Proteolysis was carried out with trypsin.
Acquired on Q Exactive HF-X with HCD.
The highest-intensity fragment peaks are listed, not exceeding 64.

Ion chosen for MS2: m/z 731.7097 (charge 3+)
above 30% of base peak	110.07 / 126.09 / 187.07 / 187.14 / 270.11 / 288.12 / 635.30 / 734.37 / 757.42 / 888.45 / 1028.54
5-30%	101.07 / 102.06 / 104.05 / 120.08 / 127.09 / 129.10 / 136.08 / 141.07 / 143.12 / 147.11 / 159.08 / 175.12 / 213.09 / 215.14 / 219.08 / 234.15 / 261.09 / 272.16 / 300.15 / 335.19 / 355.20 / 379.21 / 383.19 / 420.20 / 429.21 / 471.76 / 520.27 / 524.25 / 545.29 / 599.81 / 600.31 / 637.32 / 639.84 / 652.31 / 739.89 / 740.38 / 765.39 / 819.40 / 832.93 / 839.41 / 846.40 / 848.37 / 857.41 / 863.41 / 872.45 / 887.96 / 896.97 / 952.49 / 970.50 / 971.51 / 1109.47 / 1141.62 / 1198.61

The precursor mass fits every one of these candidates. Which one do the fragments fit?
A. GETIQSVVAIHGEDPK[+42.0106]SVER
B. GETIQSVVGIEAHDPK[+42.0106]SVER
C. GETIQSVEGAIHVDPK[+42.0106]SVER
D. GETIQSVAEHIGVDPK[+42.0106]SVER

Pick D, GETIQSVAEHIGVDPK[+42.0106]SVER. Matched b and y fragment ions: 9 for A, 9 for B, 10 for C and 13 for D.

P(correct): 0.99
Fragment assignments: 175.12 (y1 +R), 757.42 (y6), 379.21 (y6(2+)), 872.45 (y7 +D), 971.51 (y8 +V), 1028.54 (y9 +G), 1141.62 (y10 +I), 639.84 (y11(2+) +H), 739.89 (y13(2+) +AE), 832.93 (y15(2+) +SV), 896.97 (y16(2+) +Q), 187.07 (b2 +GE), 288.12 (b3 +T), 887.96 (y16-H2O(2+)), 888.45 (y16-NH3(2+)), 270.11 (b3-H2O), 383.19 (b4-H2O), 159.08 (a2), 187.14 (TI-CO internal), 213.09 (DP internal), 215.14 (TI internal), 300.15 (VAE internal), 355.20 (PK[+42.0106]S internal), 101.07 (imm Q), 102.06 (imm E), 110.07 (imm H), 126.09 (imm K(ac)-NH3), 143.12 (imm K(ac)), 740.38 (y13(2+) 13C)